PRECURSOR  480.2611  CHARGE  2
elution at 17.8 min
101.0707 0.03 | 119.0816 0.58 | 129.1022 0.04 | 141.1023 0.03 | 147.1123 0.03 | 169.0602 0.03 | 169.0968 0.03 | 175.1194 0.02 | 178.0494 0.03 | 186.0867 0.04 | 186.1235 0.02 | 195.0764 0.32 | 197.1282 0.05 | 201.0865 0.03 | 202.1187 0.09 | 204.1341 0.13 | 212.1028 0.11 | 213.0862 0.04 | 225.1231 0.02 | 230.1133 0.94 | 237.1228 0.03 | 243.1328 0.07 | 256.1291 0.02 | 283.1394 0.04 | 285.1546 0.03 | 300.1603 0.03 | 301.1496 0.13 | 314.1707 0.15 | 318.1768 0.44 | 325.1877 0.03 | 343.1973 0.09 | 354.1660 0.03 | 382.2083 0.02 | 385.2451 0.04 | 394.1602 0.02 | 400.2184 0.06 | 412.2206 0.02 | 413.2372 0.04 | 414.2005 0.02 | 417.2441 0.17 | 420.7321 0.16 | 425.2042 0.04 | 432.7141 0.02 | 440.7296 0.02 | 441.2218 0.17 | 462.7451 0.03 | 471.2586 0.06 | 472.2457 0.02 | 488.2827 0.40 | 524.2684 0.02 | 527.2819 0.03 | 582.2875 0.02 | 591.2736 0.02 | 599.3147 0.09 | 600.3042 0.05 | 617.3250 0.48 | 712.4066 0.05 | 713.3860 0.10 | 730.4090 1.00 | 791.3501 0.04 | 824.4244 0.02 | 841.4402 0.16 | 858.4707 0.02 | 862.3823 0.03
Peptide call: TQLEAVNGK
Conf.: 0.99
PTMs: none
Elemental formula: C40H70N12O15
Calculated mass: 958.5084 Da
Precursor mass error: -0.7 ppm
Measured neutral mass: 958.508 Da
Order taken from the database: none
Fragment ions: 730.4090 is y7, 230.1133 is b2, 617.3250 is y6, 318.1768 is y3, 488.2827 is y5, 417.2441 is y4, 420.7321 is y8-H2O++, 841.4402 is y8-NH3, 314.1707 is int(LEA), 301.1496 is y3-NH3, 204.1341 is y2, 212.1028 is b2-H2O, 713.3860 is y7-NH3, 202.1187 is a2, 343.1973 is b3, 599.3147 is y6-H2O, 243.1328 is int(LE), 400.2184 is y4-NH3, 471.2586 is precursor-H2O++, 600.3042 is y6-NH3, 129.1022 is y1-H2O, 413.2372 is int(LEAV), 213.0862 is b2-NH3, 201.0865 is int(EA), 147.1123 is y1, 325.1877 is b3-H2O, 300.1603 is y6-H2O++, 285.1546 is int(AVN), 101.0707 is immonium Q, 225.1231 is int(LE-H2O), 858.4707 is y8, 414.2005 is int(EAVN), 186.1235 is y2-H2O

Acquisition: Sample details: run type: standard. Acquired with HCD fragmentation. Sample: chemically synthesised peptides.